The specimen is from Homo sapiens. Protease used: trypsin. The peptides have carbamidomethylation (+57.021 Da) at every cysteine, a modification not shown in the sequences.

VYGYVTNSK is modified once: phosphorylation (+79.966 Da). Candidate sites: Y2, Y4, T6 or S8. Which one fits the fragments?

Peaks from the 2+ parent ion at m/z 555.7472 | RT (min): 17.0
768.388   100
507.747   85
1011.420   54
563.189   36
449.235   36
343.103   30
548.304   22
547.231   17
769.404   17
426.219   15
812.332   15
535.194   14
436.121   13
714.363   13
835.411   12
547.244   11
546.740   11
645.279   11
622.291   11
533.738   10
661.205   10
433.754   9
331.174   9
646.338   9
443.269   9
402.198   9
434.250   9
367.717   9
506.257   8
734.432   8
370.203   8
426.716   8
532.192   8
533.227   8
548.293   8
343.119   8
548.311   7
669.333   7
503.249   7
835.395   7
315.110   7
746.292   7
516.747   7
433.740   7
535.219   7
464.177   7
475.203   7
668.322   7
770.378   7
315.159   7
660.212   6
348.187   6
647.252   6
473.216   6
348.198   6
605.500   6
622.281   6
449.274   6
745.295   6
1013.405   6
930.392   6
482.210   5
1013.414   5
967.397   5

ion(s): b2 at 343.103 and y7 at 768.388 | fits: Y2 | does not fit: Y4. There is a fit between y4 at 449.235, b4 at 563.189 and y7 at 768.388 and Y2, and none between y4 at 449.235, b4 at 563.189 and y7 at 768.388 and T6. The ions y4 at 449.235, b4 at 563.189 and y7 at 768.388 fit Y2 and not S8. Assigned site Y2: VY(+79.97)GYVTNSK.

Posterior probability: 99%
Matched peaks:
- a2, 315.110
- b2, 343.103
- y3, 348.187
- int VTNS, 402.198
- y4, 449.235
- a4, 535.194
- parent-H2O²⁺, 546.740
- parent-NH3²⁺, 547.231
- parent-H2O²⁺ M+1, 547.244
- y5, 548.304
- b4, 563.189
- b6-H2O, 745.295
- y7, 768.388
- y8, 1011.420